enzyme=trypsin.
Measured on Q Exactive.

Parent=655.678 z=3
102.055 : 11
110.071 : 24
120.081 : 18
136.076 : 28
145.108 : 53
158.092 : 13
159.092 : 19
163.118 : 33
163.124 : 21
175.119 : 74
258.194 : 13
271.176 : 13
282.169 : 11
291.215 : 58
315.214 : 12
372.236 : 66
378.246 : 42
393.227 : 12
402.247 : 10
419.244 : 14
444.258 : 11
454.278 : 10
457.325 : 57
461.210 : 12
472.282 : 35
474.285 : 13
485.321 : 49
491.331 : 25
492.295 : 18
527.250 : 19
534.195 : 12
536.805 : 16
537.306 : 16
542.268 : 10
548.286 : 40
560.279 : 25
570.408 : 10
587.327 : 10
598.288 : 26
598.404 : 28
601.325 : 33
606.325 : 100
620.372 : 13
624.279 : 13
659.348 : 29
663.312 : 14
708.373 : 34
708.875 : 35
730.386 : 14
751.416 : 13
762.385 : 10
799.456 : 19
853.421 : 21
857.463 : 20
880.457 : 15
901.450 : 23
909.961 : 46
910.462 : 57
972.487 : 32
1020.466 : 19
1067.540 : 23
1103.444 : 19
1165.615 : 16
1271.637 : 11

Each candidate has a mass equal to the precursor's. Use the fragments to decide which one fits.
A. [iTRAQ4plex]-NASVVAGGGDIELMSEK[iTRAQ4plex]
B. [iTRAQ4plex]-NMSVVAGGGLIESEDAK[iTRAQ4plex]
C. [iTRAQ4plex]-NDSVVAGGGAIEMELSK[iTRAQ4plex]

C ([iTRAQ4plex]-NDSVVAGGGAIEMELSK[iTRAQ4plex]). Count the b and y ions that match: 5 for A, 2 for B and 12 for C.

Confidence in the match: almost certain, 99%
Marked peaks:
102.06: immonium E
145.11: intact tag
291.22: y1
378.25: y2
461.21: b3
491.33: y3
542.27: b4-H2O
560.28: b4
620.37: y4
659.35: b5
730.39: b6
751.42: y5
880.46: y6
901.45: b9
972.49: b10